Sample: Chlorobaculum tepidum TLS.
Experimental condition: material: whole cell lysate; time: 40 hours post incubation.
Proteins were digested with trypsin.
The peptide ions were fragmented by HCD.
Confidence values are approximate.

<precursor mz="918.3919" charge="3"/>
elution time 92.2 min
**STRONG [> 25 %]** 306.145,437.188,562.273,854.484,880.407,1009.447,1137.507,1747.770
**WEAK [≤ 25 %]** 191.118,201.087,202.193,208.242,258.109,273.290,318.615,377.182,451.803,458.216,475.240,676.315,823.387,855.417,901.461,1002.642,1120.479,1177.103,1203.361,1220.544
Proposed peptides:
- TGFAEGAGNHPAETEM[Oxidation]QEGFNSWNR: 90%
Formula: C116H165N35O42S | Calculated mass: 2752.1572 Da | Precursor mass error: -1.2 ppm | Matched intensity: 66% | Bond coverage: 9 of 24 | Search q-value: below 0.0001 | Source protein: YbhB/YbcL family Raf kinase inhibitor-like protein (CT0600, Q8KET2) | Protein positions: 107-131 | Organism: Chlorobaculum tepidum
What each peak is:
- internal-AE, 201.09
- internal-QE, 258.11
- b3, 306.15
- b4, 377.18
- y3-NH3, 458.22
- y3, 475.24
- y4, 562.27
- y5, 676.32
- y6, 823.39
- y7, 880.41
- y8, 1009.45
- y9-NH3, 1120.48
- y9, 1137.51
- y10-CH4SO, 1220.54
- y15-CH4SO, 1747.77